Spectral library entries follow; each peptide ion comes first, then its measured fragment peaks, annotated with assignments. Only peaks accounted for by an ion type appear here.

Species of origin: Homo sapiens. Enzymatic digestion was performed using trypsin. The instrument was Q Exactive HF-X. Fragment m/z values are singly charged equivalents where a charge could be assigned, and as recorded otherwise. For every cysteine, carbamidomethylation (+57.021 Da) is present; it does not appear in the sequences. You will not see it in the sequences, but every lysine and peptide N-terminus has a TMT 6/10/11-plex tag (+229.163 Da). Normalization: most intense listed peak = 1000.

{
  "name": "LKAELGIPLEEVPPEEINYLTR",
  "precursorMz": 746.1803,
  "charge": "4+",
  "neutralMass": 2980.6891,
  "mz": [102.055, 136.076, 175.119, 183.150, 195.113, 199.108, 211.145, 227.103, 230.171, 259.093, 340.188, 356.148, 469.231, 666.359, 671.430, 779.443, 900.594, 908.487, 1013.679, 1037.529, 1070.701, 1134.582, 1155.790, 1183.785, 1231.635, 1280.838, 1393.923, 1522.965, 1652.009],
  "rel_int": [108, 82, 92, 172, 66, 74, 160, 73, 220, 71, 163, 87, 136, 56, 97, 74, 134, 97, 91, 84, 868, 370, 335, 1000, 621, 71, 143, 140, 98],
  "annotation": ["imm. E", "imm. Y", "y1", "IP-28 internal", "PP internal", "PE-28 internal", "IP internal", "PE internal", "tag ion", "EE internal", "PLE internal", "PEE internal", "PLEE internal", "y5", "KAEL internal", "y6", "b4", "y7", "b5", "y8", "b6", "y9", "a7", "b7", "y10", "b8", "b9", "b10", "b11"]
}
Certainty: firm, 99%

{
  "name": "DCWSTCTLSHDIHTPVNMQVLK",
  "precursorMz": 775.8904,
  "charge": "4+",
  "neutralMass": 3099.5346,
  "mz": [101.071, 104.053, 110.072, 133.043, 159.092, 169.134, 197.129, 230.171, 311.172, 340.126, 345.198, 376.277, 489.361, 505.229, 588.430, 663.314, 691.310, 699.461, 716.489, 778.341, 847.530, 861.379, 879.389, 1140.469, 1253.551, 1340.584, 1592.672, 1677.762, 1705.756, 1814.822, 1842.816, 1925.851, 1943.863, 2254.028],
  "rel_int": [93, 117, 603, 136, 110, 207, 106, 935, 260, 117, 104, 819, 1000, 103, 529, 152, 194, 118, 189, 169, 93, 157, 120, 101, 92, 91, 950, 106, 374, 139, 280, 252, 175, 98],
  "annotation": ["imm. Q", "imm. M", "imm. H", "imm. C(cam)", "imm. W", "PV-28 internal", "PV internal", "tag ion", "PVN internal", "SHD internal", "b1", "y1", "y2", "b2", "y3", "a3", "b3", "y4-17", "y4", "b4", "y5", "b5-18", "b5", "b7", "b8", "b9", "b11", "a12", "b12", "a13", "b13", "b14-18", "b14", "b17"]
}
Certainty: firm, 99%

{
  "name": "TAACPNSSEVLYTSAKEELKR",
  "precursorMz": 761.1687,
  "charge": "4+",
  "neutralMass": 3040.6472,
  "mz": [102.055, 133.043, 136.076, 175.119, 184.108, 212.103, 230.171, 281.125, 299.136, 331.219, 402.256, 473.293, 605.329, 633.324, 774.505, 844.420, 913.442, 931.452, 1147.528, 1418.877, 1519.925, 1665.965, 1682.989, 1779.051, 1796.073, 1895.142, 2024.185, 2111.219, 2198.250, 2392.324, 2409.347],
  "rel_int": [56, 166, 58, 129, 83, 238, 224, 57, 83, 68, 145, 352, 180, 1000, 60, 166, 97, 214, 120, 146, 295, 92, 728, 70, 698, 360, 204, 194, 156, 56, 104],
  "annotation": ["imm. E", "imm. C(cam)", "imm. Y", "y1", "PN-28 internal", "PN internal", "tag ion", "PNS-18 internal", "PNS internal", "b1", "b2", "b3", "a4", "b4", "y4", "b6", "b7-18", "b7", "b9", "y8", "y9", "y10-17", "y10", "y11-17", "y11", "y12", "y13", "y14", "y15", "y17-17", "y17"]
}
Certainty: firm, 99%

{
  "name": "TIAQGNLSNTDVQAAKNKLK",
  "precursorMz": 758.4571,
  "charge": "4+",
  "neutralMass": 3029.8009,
  "mz": [101.071, 230.171, 331.218, 376.276, 444.303, 515.340, 643.399, 700.421, 814.464, 927.548, 1014.579, 1317.920, 1388.958, 1459.997, 1571.030, 1588.055, 1687.123, 1802.150, 1903.200, 2000.217, 2017.242, 2087.250, 2104.273],
  "rel_int": [136, 1000, 304, 283, 446, 694, 584, 485, 871, 419, 149, 164, 366, 548, 154, 602, 969, 441, 371, 148, 429, 146, 591],
  "annotation": ["imm. Q", "tag ion", "b1", "y1", "b2", "b3", "b4", "b5", "b6", "b7", "b8", "y5", "y6", "y7", "y8-17", "y8", "y9", "y10", "y11", "y12-17", "y12", "y13-17", "y13"]
}
Certainty: firm, 99%